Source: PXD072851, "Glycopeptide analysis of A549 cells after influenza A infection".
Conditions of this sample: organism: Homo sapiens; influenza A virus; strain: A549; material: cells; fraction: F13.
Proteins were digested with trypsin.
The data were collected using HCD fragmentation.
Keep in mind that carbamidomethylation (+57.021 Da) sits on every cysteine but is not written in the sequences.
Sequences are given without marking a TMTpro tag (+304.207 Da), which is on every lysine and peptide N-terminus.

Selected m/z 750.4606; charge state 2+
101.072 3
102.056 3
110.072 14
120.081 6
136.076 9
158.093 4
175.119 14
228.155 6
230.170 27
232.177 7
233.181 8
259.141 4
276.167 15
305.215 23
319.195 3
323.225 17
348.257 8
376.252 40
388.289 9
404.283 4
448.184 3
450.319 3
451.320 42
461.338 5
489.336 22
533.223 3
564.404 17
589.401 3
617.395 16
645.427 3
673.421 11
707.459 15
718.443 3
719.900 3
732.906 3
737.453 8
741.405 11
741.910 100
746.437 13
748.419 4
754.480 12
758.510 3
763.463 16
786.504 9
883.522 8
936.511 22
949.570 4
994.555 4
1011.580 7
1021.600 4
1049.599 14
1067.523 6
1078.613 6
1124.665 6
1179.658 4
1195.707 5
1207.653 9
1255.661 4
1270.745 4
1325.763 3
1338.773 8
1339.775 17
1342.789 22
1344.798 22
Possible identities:
1. AIQEW(kyn)LK: 90%
Chemical formula: C57[13C]14H116N12[15N]4O18; Species: Homo sapiens; Order not shown by the fragments: none
Annotation:
- 101.072: Q immonium
- 102.056: E immonium
- 305.215: cleaved tag
- 348.257: a1
- 376.252: b1
- 448.184: int(QEW(kyn))
- 451.320: y1
- 461.338: a2
- 489.336: b2
- 564.404: y2
- 589.401: a3
- 617.395: b3
- 718.443: a4
- 737.453: y3-NH3
- 746.437: b4
- 754.480: y3
- 883.522: y4
- 936.511: b5
- 994.555: y5-NH3
- 1011.580: y5
- 1021.600: a6
- 1049.599: b6
- 1124.665: y6